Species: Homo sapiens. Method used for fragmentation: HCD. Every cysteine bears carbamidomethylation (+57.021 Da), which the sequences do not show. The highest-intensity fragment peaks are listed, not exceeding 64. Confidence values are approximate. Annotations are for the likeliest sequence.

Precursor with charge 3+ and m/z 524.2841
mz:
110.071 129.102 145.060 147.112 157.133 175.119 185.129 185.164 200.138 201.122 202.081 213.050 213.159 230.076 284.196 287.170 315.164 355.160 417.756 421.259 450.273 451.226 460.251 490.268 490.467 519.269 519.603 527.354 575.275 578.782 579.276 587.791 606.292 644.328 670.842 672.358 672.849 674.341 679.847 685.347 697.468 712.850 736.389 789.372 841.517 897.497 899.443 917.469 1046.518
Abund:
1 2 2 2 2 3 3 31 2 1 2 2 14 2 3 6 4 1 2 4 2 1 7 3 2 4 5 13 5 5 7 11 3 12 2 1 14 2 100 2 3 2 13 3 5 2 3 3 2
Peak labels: 175.119 y1, 460.251 y4, 575.275 y5, 674.341 y6, 789.372 y7, 917.469 y8, 1046.518 y9, 587.791 y10 2+, 644.328 y11 2+, 679.847 y12 2+, 736.389 y13 2+, 213.159 b2, 284.196 b3, 897.497 b8, 578.782 y10-H2O 2+, 579.276 y10-NH3 2+, 670.842 y12-H2O 2+, 185.164 a2, 157.133 int IA-CO, 185.129 int IA
Proposed peptide: VIALQEKDVDGLDR (almost certain)
Mass error: -3.7 ppm; Organism: Homo sapiens; Residues the ladder does not order: G11-D13